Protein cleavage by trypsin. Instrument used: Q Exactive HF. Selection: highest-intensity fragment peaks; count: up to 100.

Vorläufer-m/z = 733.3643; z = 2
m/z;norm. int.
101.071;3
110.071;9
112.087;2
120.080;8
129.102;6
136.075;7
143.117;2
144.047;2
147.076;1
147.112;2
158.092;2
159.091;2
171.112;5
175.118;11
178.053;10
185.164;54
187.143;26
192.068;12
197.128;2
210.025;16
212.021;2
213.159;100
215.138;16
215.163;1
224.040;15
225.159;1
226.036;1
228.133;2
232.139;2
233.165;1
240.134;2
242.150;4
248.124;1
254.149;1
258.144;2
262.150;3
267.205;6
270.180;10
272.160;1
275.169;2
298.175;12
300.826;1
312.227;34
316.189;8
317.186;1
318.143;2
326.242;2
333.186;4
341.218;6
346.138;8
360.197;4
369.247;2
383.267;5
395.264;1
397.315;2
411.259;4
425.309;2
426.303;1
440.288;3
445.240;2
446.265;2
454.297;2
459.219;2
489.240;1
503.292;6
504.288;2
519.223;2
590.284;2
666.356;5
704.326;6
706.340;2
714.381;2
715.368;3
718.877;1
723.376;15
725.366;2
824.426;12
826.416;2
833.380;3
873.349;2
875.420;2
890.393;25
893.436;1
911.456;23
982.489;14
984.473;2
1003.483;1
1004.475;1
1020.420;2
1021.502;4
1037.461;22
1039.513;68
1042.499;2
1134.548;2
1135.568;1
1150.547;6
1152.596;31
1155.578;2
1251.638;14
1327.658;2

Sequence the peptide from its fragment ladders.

Since the precursor at m/z 733.3643 has charge 2+, its neutral mass is 1464.714 Da.

For the y series, read from the C-terminus and start from water plus a proton (19.018):
y1 175.118: +156.100 = R
y2 232.139: +57.021 = G
y3 360.197: +128.058 = Q
y4 489.240: +129.043 = E
y5 590.284: +101.044 = T
y6 704.326: +114.042 = N
y7 833.380: +129.054 = E
y8 890.393: +57.013 = G
y9 1037.461: +147.068 = F
y10 1150.547: +113.086 = L/I
Delta mass, final y ion to intact peptide (MH+): 315.17 = an unresolved gap

The b ladder begins at 1.007 (a proton) and is read from the N-terminus:
b2 215.138: +214.131 = a mass that would fit L/I + T
b3 316.189: +101.051 = T

Sequence with mass gaps: [214.131]TLFGENTEQGR. Read L as L or I.

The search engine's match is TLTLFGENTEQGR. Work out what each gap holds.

TL accounts for the 214.131 gap (calc. 214.132).
Whole peptide: calculated 1464.721 Da, measured 1464.714.

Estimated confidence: firm
Assignments:
101.07  immonium Q
112.09  immonium R-NH3
120.08  immonium F
158.09  y1-NH3
175.12  y1
187.14  a2
197.13  b2-H2O
215.14  b2
232.14  y2
298.18  b3-H2O
316.19  b3
360.20  y3
411.26  b4-H2O
489.24  y4
590.28  y5
704.33  y6
833.38  y7
890.39  y8
1037.46  y9
1150.55  y10
Likely interfering peptide: VLVIGASTGYGLASR/2 at m/z 732.42, with b2 213.16, y2 262.15, b3 312.23, y3 333.19, b4 425.31, y5 503.29, y6 666.36, y7 723.38, y8 824.43, y9 911.46, y10 982.49, y11 1039.51, y12 1152.60